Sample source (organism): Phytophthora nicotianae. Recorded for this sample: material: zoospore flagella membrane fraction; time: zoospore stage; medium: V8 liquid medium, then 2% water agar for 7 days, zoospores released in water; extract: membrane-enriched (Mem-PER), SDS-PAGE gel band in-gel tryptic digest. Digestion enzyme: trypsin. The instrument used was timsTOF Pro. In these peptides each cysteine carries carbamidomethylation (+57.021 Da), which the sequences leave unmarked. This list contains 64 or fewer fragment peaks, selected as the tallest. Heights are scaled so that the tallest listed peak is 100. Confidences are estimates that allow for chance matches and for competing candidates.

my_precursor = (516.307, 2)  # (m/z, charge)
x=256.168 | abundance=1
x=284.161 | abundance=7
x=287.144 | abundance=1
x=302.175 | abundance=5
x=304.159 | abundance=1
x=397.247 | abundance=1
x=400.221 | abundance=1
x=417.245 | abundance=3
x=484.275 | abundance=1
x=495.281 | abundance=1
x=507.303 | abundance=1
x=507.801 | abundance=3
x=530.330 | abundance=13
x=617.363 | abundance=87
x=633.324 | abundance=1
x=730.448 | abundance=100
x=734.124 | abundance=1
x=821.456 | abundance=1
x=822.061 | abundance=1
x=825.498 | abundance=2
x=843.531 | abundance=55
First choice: STIISLIER
Match probability: 70%
Could also be: STLISLLER (prob. 30%)
Neutral mass: 1030.599 Da
Identified fragments (first sequence): y2 at 304.159, y3 at 417.245, y4 at 530.330, y5 at 617.363, y6 at 730.448, y7 at 843.531, b3 at 302.175, y3-NH3 at 400.221, b3-H2O at 284.161, b4-H2O at 397.247, b5-H2O at 484.275, precursor-H2O(2+) at 507.303, precursor-NH3(2+) at 507.801